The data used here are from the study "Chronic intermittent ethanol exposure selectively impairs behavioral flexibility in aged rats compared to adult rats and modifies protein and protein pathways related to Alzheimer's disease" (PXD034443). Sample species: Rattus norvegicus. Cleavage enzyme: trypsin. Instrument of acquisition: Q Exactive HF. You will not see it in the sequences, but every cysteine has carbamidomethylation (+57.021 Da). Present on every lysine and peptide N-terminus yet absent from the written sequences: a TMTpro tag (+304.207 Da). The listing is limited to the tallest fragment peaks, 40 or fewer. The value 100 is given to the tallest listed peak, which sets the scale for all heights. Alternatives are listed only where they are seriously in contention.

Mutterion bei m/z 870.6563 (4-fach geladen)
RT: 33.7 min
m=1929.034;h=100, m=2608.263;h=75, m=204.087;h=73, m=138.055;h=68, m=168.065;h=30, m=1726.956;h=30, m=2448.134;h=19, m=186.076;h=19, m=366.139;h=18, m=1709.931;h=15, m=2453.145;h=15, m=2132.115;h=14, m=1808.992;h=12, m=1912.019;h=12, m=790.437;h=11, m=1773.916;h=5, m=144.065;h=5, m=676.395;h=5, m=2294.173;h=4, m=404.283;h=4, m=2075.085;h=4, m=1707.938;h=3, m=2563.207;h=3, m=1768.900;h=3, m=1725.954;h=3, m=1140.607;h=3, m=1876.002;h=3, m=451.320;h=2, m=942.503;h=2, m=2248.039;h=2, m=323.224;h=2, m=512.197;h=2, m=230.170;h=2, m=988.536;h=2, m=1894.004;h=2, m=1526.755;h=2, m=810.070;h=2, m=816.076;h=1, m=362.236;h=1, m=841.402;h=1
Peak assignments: no assignments
Top candidate: not identified
Measured neutral mass: 3478.596 Da